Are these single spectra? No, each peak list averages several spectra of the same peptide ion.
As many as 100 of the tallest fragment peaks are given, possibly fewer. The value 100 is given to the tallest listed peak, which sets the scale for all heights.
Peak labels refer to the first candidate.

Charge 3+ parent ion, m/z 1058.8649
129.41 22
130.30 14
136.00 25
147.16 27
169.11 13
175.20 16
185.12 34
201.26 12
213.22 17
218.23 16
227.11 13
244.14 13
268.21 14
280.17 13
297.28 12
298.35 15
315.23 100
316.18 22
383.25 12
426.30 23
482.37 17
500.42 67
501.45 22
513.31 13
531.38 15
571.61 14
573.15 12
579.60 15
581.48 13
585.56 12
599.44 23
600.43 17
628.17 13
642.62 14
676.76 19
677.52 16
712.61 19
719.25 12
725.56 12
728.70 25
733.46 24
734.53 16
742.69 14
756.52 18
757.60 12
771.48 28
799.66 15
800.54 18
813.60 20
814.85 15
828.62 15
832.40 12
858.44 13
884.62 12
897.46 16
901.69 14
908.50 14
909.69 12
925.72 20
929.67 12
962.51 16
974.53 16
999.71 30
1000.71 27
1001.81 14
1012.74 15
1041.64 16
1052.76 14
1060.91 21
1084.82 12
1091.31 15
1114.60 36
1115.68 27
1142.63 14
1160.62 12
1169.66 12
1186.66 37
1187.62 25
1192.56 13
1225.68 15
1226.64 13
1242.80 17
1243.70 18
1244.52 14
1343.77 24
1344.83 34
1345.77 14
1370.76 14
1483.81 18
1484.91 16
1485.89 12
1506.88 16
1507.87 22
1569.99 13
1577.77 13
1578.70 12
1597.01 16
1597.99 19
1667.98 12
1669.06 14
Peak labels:
y1 147.16
y2 218.23
y3 315.23
y5 500.42
y6 599.44
y7 712.61
y8 813.60
y10 999.71
y11 1114.60
y12 1243.70
y13 1344.83
y14 1507.87
b2 213.22
b11 1186.66
b12 2+ 642.62
b13 1370.76
b14 1483.81
b14 2+ 742.69
b15 1597.01
b16 1667.98
y2-NH3 201.26
y3-H2O 297.28
y4-NH3 426.30
y5-H2O 482.37
y6-H2O 581.48
y12-H2O 1225.68
b11-NH3 1169.66
a2 185.12
y5 13C 501.45
y11 13C 1115.68
b11 13C 1187.62
y12 13C 1244.52
y13 13C 1345.77
b14 13C 1484.91
b15 13C 1597.99
b16 13C 1669.06
Possible peptides:
1. VLENAEGDRTTPSIIAYTQ[+0.9840]DGETLVGQPAK - 0.60
2. VLEN[+0.9840]AEGDRTTPSIIAYTQDGETLVGQPAK - 0.35

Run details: Source organism: Zea mays. Precursor fragmentation: HCD. MS2 resolution: low (0.5 m/z tolerance).